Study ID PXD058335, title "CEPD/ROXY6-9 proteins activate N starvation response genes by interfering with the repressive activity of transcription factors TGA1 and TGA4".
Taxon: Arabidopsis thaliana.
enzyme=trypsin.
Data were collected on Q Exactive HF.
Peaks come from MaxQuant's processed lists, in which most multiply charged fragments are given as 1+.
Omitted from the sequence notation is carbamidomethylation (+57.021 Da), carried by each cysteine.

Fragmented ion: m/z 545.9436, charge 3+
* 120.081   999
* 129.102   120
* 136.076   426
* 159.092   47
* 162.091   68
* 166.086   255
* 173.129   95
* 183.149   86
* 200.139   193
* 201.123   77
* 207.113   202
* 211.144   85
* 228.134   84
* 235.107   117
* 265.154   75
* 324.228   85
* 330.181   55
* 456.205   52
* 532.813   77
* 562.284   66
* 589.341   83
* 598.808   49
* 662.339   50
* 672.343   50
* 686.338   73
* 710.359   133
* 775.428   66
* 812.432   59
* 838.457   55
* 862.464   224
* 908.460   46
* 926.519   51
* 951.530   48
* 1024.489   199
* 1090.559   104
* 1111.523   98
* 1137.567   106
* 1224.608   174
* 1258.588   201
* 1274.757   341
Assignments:
166.086  y1 +F
265.154  y2 +V
235.107  b2 +FS
1258.588  b11
686.338  b12^2+ +L
330.181  b3-H2O
1111.523  b10-H2O
207.113  a2
120.081  immonium F
Putative peptide: FSLSQGM[+15.9949]KPHELVF
Est. probability: 90%
Modified residues: oxidation on M7
Explained intensity: 38%
Bonds covered: 4 of 13
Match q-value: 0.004
Order not fixed by the main ion series: F1-S2, L3-E11